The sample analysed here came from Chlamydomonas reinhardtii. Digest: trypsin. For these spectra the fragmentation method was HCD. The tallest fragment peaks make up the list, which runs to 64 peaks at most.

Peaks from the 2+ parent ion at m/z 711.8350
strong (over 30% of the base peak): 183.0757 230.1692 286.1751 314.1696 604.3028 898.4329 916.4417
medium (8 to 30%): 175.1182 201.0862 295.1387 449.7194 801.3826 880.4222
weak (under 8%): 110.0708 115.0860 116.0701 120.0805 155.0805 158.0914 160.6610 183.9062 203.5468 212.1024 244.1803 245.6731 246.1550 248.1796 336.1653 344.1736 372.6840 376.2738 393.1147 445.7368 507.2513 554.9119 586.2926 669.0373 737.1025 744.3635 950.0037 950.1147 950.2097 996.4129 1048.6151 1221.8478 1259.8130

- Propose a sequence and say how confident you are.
  [+42.0106]-SALLPGGT[+79.9663]PSSSAR
Probability: 99%

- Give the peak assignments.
  175.1182 → y1
246.1550 → y2
507.2513 → y5
604.3028 → y6
996.4129 → y10
201.0862 → b2
314.1696 → b3
158.0914 → y1-NH3
586.2926 → y6-H2O
344.1736 → y7-H3PO4²⁺
744.3635 → y8-H3PO4
372.6840 → y8-H3PO4²⁺
801.3826 → y9-H3PO4
898.4329 → y10-H3PO4
449.7194 → y10-H3PO4²⁺
183.0757 → b2-H2O
286.1751 → a3
155.0805 → internal PG
212.1024 → internal PGG
393.1147 → internal PGGT[+79.9663]

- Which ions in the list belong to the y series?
  y1, y2, y5, y6 and y10.

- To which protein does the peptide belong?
  Uncharacterized protein (CHLRE_17g700200v5, A0A2K3CNV7), residues 2 to 15.

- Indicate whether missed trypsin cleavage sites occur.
  There are none.

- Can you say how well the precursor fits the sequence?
  Calculated m/z 711.8349 implies an error of +0.2 ppm.